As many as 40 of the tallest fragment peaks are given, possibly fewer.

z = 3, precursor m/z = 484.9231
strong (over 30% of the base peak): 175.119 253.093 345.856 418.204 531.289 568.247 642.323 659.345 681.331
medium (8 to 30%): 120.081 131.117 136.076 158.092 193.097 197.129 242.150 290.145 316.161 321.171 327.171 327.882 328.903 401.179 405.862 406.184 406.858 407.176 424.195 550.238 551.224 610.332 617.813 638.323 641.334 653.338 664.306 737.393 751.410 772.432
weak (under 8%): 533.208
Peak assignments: y1-NH3+ = 158.092, y1+ = 175.119, LQ internal = 242.150, b2+ = 253.093, y2+ = 290.145, K[Carbamyl]SG internal = 316.161, y5-H2O++ = 321.171, y3-NH3+ = 401.179, b3-H2O+ = 406.184, y3+ = 418.204, b3+ = 424.195, y4+ = 531.289, b5-H2O+ = 550.238, b5-NH3+ = 551.224, b5+ = 568.247, y5-H2O+ = 641.334, y5-NH3+ = 642.323, a6+ = 653.338, y5+ = 659.345, b6-NH3+ = 664.306, b6+ = 681.331, y6+ = 772.432
Top candidate: DHK[Carbamyl]SGLLQIQDR [0.90]
Chemical formula: C60H101N21O21; Calculated monoisotopic mass: 1451.7481 Da; Explained intensity: 74%; Cleavages seen: 9 of 11; Protein's organism: Salpingoeca rosetta; Observed mass: 1451.747 Da; Order not fixed by the main ion series: D1-H2, S4-G5

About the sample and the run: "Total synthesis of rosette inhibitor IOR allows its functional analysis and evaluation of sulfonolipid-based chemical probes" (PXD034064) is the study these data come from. Protein digestion was performed with trypsin.